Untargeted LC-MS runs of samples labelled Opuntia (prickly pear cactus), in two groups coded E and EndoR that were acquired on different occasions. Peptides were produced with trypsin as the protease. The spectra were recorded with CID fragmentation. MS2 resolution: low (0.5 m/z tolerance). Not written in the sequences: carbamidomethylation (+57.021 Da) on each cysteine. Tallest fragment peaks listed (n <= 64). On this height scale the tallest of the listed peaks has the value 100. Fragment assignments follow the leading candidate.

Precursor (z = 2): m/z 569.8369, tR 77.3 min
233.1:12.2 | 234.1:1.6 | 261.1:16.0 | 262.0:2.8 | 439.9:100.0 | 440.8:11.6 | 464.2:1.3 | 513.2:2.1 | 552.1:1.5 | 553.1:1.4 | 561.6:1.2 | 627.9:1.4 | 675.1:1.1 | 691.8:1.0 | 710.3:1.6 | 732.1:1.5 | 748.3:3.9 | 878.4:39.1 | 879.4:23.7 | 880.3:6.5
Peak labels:
* 464.2 = y4
* 878.4 = y8
* 439.9 = y8++
* 513.2 = y9++ +F
* 261.1 = b2 +IF
* 233.1 = a2
Putative peptide: IFPAFVGFLK
Reliability: favoured
Not ruled out: IFPAFVGFIK - outside chance
These differ only by I and L, which have the same mass.
Measured neutral mass: 1137.659 Da